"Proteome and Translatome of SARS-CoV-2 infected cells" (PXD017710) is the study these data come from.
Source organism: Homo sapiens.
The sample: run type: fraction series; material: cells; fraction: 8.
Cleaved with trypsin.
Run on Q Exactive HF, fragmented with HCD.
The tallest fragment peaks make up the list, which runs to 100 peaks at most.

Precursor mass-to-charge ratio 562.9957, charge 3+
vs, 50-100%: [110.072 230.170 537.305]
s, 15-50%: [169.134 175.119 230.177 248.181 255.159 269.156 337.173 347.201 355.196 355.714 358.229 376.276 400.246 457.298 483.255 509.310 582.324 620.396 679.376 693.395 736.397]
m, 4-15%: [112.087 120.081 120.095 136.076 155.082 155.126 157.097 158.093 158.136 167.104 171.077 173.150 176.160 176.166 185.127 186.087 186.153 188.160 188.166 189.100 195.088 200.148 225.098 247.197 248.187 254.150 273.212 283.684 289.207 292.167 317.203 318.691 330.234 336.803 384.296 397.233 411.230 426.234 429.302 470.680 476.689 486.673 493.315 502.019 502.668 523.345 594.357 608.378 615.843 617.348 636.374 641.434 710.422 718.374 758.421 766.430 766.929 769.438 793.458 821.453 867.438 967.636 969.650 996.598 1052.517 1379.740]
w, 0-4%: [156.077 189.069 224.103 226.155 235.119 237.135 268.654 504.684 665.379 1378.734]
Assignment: [TMT6plex]-QVHSTERPFK[TMT6plex], probability 98%
Chemical formula: C70[13C]8H125N19[15N]2O20; Error: +2.0 ppm; Cleavages seen: 6 of 9; Source protein: Myc-associated zinc finger protein (MAZ, P56270); Position in protein: 358-367; Organism: Homo sapiens; Residues the ladder does not order: S4-R7
Peak assignments: 376.276: y(1); 523.345: y(2); 620.396: y(3); 615.843: y(8)²⁺; 665.379: y(9)²⁺; 358.229: b(1); 457.298: b(2); 594.357: b(3); 330.234: a(1); 429.302: a(2); 110.072: imm H; 112.087: imm R-NH3; 120.081: imm F; 230.170: whole tag